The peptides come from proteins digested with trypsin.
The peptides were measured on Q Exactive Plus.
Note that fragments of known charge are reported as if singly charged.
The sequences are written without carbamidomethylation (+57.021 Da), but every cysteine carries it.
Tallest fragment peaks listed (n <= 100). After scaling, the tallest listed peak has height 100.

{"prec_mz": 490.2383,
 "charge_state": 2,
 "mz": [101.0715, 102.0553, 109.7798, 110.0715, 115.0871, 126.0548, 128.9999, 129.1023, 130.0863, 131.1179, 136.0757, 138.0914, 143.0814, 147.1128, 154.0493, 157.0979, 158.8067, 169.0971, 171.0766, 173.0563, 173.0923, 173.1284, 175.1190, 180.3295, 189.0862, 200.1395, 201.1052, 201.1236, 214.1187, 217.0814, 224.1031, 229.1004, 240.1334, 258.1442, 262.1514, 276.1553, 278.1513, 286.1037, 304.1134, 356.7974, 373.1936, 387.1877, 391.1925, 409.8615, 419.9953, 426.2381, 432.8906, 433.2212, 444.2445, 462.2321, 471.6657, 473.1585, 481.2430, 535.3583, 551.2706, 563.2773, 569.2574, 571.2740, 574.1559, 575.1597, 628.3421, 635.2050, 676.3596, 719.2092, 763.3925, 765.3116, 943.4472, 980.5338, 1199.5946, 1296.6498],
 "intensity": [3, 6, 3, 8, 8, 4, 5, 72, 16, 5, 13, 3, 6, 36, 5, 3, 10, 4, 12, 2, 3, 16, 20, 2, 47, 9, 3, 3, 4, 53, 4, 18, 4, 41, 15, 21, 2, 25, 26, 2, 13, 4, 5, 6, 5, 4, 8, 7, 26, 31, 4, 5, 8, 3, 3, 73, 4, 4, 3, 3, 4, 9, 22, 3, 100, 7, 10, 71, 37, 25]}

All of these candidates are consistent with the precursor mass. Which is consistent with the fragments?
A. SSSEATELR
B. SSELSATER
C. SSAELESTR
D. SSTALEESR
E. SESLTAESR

Pick E, SESLTAESR. How many b and y ions match? 1 for A, 4 for B, 1 for C, 3 for D and 9 for E.

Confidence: firm, 99%
Ions assigned: 102.0553: E immonium, 173.0923: internal TA, 173.1284: internal SL-CO, 175.1190: y1, 189.0862: a2, 201.1236: internal SL, 217.0814: b2, 262.1514: y2, 286.1037: b3-H2O, 304.1134: b3, 373.1936: y7-H2O++, 391.1925: y3, 462.2321: y4, 563.2773: y5, 571.2740: b6-H2O, 676.3596: y6, 763.3925: y7